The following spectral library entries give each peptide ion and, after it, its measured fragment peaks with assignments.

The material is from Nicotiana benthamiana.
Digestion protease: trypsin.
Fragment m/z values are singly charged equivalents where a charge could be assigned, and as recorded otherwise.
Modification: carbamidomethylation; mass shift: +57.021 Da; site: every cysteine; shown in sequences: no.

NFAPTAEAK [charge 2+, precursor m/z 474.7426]
```text
[101.071, 3]
[120.081, 17] imm(F)
[129.102, 9] y1-H2O
[130.065, 4]
[130.086, 3] y1-NH3
[136.075, 5]
[143.118, 3]
[147.112, 9] y1
[157.133, 4]
[158.092, 3]
[159.091, 5]
[173.128, 3]
[175.086, 3]
[175.119, 31]
[185.128, 3]
[187.144, 40]
[199.180, 40]
[201.123, 5] y2-NH3
[215.139, 6]
[217.097, 5]
[218.150, 6] y2
[227.175, 15]
[229.118, 3]
[229.129, 10]
[230.077, 4]
[234.123, 35] a2
[245.092, 4] b2-NH3
[262.118, 21] b2
[271.176, 4]
[274.119, 5]
[288.203, 100]
[300.155, 3] y6-NH3^2
[316.129, 3] b3-NH3
[322.156, 4]
[331.220, 4]
[333.155, 12] b3
[359.240, 34]
[395.195, 3]
[399.187, 6] int PTAE
[401.707, 3]
[418.229, 4] y4
[456.169, 5]
[457.243, 8]
[457.716, 4]
[458.209, 6]
[466.243, 6]
[466.721, 5]
[470.224, 6] int PTAEA
[471.268, 3]
[519.277, 4] y5
[560.302, 6]
[616.329, 60] y6
[624.300, 11]
[659.371, 18]
[687.366, 33] y7
[705.357, 10]
[723.370, 32]
[733.372, 31]
[749.405, 4]
[763.374, 6]
[834.420, 3]
[836.452, 3]
[844.420, 13]
[949.462, 44]
```
Probability correct: 99%

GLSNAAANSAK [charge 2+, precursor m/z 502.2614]
```text
[110.071, 3]
[113.071, 4]
[114.091, 4]
[116.071, 4]
[126.091, 3]
[129.102, 18] y1-H2O
[130.086, 12] y1-NH3
[136.076, 5]
[143.118, 40] a2
[147.113, 21] y1
[149.045, 16]
[157.097, 4]
[157.133, 7]
[167.055, 8]
[171.113, 19] b2
[175.108, 16]
[175.119, 26]
[185.092, 5]
[185.129, 4]
[202.082, 7]
[203.103, 10]
[209.103, 3]
[213.160, 3]
[215.140, 3]
[221.084, 3]
[239.094, 3]
[243.109, 12]
[243.133, 14]
[258.141, 8] b3
[260.197, 20]
[273.120, 5] int SNA
[281.051, 17]
[299.062, 33]
[299.136, 4]
[305.182, 4] y3
[341.018, 4]
[344.977, 6]
[356.193, 3]
[359.028, 6]
[401.214, 13] y4-H2O
[415.037, 20]
[415.230, 4] a5
[419.224, 6] y4
[443.226, 3] b5
[453.725, 16]
[479.269, 6]
[484.313, 27]
[485.279, 5]
[486.267, 7]
[490.262, 15] y5
[493.261, 4] prec-H2O^2
[528.325, 6]
[530.257, 10]
[561.299, 26] y6
[632.336, 20] y7
[686.346, 19]
[744.391, 4]
[746.379, 12] y8
[763.385, 4]
[801.375, 37]
[816.387, 4] y9-NH3
[819.331, 3]
[833.410, 24] y9
[1002.584, 100]
```
Probability correct: 99%

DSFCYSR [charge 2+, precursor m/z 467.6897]
```text
[101.071, 3]
[102.055, 4]
[110.071, 2]
[120.081, 100] imm(F)
[129.102, 16]
[130.050, 5]
[130.086, 6]
[131.081, 4]
[133.043, 8] imm(C(cam))
[136.076, 11] imm(Y)
[147.113, 11]
[157.061, 4]
[158.092, 5] y1-NH3
[159.113, 5]
[165.102, 7]
[175.071, 26] a2
[175.119, 18] y1
[182.081, 4]
[185.056, 2] b2-H2O
[187.107, 4]
[197.128, 5]
[201.123, 13]
[203.066, 10] b2
[204.134, 7]
[207.113, 8]
[234.145, 7]
[245.125, 2] y2-NH3
[247.108, 6]
[262.151, 19] y2
[265.118, 14]
[275.102, 2]
[296.106, 3]
[304.129, 5]
[308.106, 5] int FC
[332.124, 8] b3-H2O
[338.182, 12]
[359.239, 3]
[391.192, 9]
[425.214, 40] y3
[439.161, 6]
[449.210, 5]
[450.194, 3]
[487.298, 3]
[488.302, 7]
[492.240, 6]
[493.243, 16]
[548.266, 3]
[568.219, 3] y4-NH3
[585.244, 84] y4
[585.249, 5]
[587.277, 5]
[639.309, 3]
[640.312, 7]
[641.314, 14]
[672.362, 4]
[700.358, 6]
[732.313, 55] y5
[819.346, 3] y6
[829.328, 6]
[869.501, 15]
[895.326, 6]
[913.339, 5]
[1213.636, 3]
[1300.671, 7]
```
Probability correct: 99%

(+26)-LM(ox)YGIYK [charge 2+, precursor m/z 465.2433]
```text
[101.071, 13]
[102.055, 9]
[110.071, 18]
[112.112, 30] a1
[120.081, 25]
[123.080, 8]
[129.102, 68] y1-H2O
[130.086, 49] y1-NH3
[136.076, 100] imm(Y)
[143.117, 7]
[145.097, 62]
[147.113, 93] y1
[157.133, 8]
[159.091, 6]
[173.092, 43]
[175.119, 15]
[180.102, 46]
[183.113, 10]
[185.165, 20]
[193.097, 11]
[195.149, 33]
[197.128, 9]
[201.123, 17]
[213.160, 15]
[219.113, 16]
[223.144, 11] b2-CH4SO
[246.181, 41]
[286.176, 10]
[287.142, 43] b2
[292.166, 7] y2-H2O
[302.115, 7]
[310.176, 45] y2
[324.189, 7]
[334.176, 12] int YGI
[361.208, 8]
[400.185, 8]
[401.182, 15]
[443.229, 17] b4-CH4SO
[450.207, 7] b3
[471.292, 22]
[480.281, 20] y4
[488.309, 8]
[489.313, 8]
[507.227, 49] b4
[514.266, 11]
[528.316, 8]
[547.287, 32]
[556.314, 16] b5-CH4SO
[581.274, 6]
[588.379, 11]
[592.315, 24] a5
[601.403, 18]
[620.310, 13] b5
[643.344, 62] y5
[646.355, 51]
[701.462, 13]
[719.375, 9] b6-CH4SO
[726.382, 7] y6-CH4SO
[752.395, 23]
[759.439, 45]
[790.383, 7] y6
[830.477, 8]
[865.482, 82]
[929.482, 41] prec
```
Probability correct: 90%

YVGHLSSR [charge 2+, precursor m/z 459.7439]
```text
[101.071, 2]
[102.055, 4]
[110.071, 6] imm(H)
[120.081, 5]
[129.066, 4]
[129.102, 18]
[130.086, 3]
[136.076, 36] imm(Y)
[141.066, 2]
[143.118, 2]
[147.113, 6]
[158.092, 2] y1-NH3
[159.076, 1]
[167.093, 3] int GH-CO
[173.092, 2]
[175.119, 14] y1
[195.087, 7] int GH
[197.128, 2]
[199.144, 2]
[200.139, 2]
[201.123, 2] int LS
[215.139, 3]
[228.098, 2]
[235.144, 33] a2
[240.098, 3]
[243.133, 2]
[249.160, 2]
[260.197, 3]
[263.139, 6] b2
[276.171, 4]
[277.153, 2]
[288.203, 5]
[308.174, 2] int GHL
[345.224, 4]
[349.183, 10] y3
[417.246, 2]
[418.248, 2]
[429.221, 3]
[450.740, 3] prec-H2O^2
[462.267, 20] y4
[543.292, 2]
[546.289, 3]
[547.291, 4]
[585.335, 3]
[599.326, 23] y5
[604.248, 2]
[615.357, 8]
[621.309, 5]
[628.339, 2]
[639.326, 2] b6-H2O
[656.347, 100] y6
[659.372, 3]
[660.375, 8]
[703.320, 2]
[755.415, 24] y7
[762.426, 7]
[771.405, 2]
[832.360, 2]
[883.441, 5]
[901.457, 3]
[902.409, 3]
[972.419, 3]
[999.464, 2]
[1036.415, 2]
```
Probability correct: 99%